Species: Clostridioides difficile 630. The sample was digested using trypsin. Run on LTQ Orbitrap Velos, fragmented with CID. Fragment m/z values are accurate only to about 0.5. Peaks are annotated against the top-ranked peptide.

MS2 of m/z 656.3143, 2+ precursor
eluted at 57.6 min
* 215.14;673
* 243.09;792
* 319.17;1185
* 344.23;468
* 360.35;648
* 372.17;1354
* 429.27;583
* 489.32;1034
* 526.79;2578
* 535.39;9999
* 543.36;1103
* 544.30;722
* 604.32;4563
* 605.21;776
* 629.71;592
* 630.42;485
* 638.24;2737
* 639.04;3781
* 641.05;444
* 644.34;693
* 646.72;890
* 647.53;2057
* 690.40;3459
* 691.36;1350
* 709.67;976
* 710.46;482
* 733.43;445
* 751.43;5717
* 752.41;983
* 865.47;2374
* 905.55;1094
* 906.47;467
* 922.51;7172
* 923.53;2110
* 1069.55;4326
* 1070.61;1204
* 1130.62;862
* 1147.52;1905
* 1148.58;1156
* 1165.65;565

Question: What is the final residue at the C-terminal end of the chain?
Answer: Lysine [K].

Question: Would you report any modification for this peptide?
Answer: Negative.

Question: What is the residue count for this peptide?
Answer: A total of 11 residues.

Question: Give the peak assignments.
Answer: {"y3 +NVK": 360.35, "y4 +E": 489.32, "y5 +D": 604.32, "y6 +F": 751.43, "y7 +N": 865.47, "y8 +G": 922.51, "y9 +F": 1069.55, "y9^2": 535.39, "b2 +EL": 243.09, "y6-H2O": 733.43, "b3-H2O": 372.17, "b4-H2O": 429.27, "b5-H2O": 543.36, "b6-H2O": 690.40, "b10-H2O": 1147.52, "a2": 215.14, "precursor-H2O^2": 647.53, "y5 isotope": 605.21, "y6 isotope": 752.41, "y8 isotope": 923.53, "y9 isotope": 1070.61}

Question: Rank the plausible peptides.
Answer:
1) ELFGNFDENVK [99%]